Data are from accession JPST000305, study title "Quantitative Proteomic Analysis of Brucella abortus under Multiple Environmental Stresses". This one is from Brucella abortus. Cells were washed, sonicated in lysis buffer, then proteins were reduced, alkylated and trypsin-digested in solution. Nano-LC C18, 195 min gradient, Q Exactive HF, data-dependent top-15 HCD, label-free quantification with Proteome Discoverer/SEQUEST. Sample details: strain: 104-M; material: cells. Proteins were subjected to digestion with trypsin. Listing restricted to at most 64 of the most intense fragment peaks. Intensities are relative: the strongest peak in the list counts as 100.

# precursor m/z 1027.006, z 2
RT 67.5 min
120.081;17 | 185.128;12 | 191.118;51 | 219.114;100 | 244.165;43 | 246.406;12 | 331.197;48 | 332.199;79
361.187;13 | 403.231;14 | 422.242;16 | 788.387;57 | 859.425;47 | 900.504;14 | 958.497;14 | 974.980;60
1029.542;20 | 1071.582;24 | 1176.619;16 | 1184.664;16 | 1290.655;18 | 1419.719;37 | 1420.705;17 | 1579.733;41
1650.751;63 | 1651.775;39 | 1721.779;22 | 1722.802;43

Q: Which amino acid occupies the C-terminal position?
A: Lysine, symbol K.

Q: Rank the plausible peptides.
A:
1. AFIAAC[+57.0215]ENFEVEEVLSPK (confident, 99%)

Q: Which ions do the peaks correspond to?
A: y2 = 244.165 | y3 = 331.197 | y8 = 900.504 | y9 = 1029.542 | y10 = 1176.619 | y11 = 1290.655 | y12 = 1419.719 | y13 = 1579.733 | y14 = 1650.751 | y15 = 1721.779 | b2 = 219.114 | b3 = 332.199 | b4 = 403.231 | b15 = 1722.802 | a2 = 191.118 | internal IA = 185.128 | F immonium = 120.081
Further peaks fit a co-eluting peptide: ELAGAVDTLILVAPGGAETTR, 2+, precursor 1027.56. Ions: y8 = 788.387 | y9 = 859.425 | y10 = 958.497 | y11 = 1071.582 | y12 = 1184.664